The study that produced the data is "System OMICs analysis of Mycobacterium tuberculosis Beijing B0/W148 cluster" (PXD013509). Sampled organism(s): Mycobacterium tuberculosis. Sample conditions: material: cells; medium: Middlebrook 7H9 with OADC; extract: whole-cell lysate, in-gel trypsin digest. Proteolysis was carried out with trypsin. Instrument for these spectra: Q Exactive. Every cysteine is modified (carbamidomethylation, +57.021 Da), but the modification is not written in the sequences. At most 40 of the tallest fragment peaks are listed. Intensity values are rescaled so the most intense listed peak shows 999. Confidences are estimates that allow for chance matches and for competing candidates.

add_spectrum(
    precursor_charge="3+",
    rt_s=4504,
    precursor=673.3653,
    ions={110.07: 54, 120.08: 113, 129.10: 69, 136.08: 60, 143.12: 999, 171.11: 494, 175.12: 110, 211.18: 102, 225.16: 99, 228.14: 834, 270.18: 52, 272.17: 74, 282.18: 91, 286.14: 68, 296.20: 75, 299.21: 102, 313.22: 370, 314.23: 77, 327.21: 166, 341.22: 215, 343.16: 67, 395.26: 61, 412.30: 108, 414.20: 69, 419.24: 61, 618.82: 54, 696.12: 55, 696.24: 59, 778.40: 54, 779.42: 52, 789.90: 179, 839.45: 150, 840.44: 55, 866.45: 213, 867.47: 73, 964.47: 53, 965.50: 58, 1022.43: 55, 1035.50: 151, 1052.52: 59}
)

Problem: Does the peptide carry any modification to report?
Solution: Negative.

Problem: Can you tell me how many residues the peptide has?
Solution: 20 amino acid residues.

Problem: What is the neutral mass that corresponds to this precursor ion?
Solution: The calculation (m/z − 1.00728) × 3 returns 2017.074 Da.

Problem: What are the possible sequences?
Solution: GIGLVGAVDALADAGYRFPR
Estimated confidence: confident

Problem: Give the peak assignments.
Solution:
| m/z | ion |
|---|---|
| 175.12 | y1 |
| 272.17 | y2 |
| 419.24 | y3 |
| 866.45 | y7 |
| 1052.52 | y9 |
| 618.82 | y11++ |
| 789.90 | y15++ |
| 839.45 | y16++ |
| 171.11 | b2 |
| 228.14 | b3 |
| 341.22 | b4 |
| 778.40 | y6-NH3 |
| 964.47 | y8-NH3 |
| 1035.50 | y9-NH3 |
| 143.12 | a2 |
| 286.14 | internal-AVD |
| 327.21 | internal-GLVG |
| 343.16 | internal-GAVD |
| 120.08 | immonium F |
| 136.08 | immonium Y |

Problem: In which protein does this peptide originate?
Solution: Transmembrane protein (CAB90_02270, A0A2I7W8B7), residues 20 to 39; the same sequence is also encoded elsewhere (other genes: 2).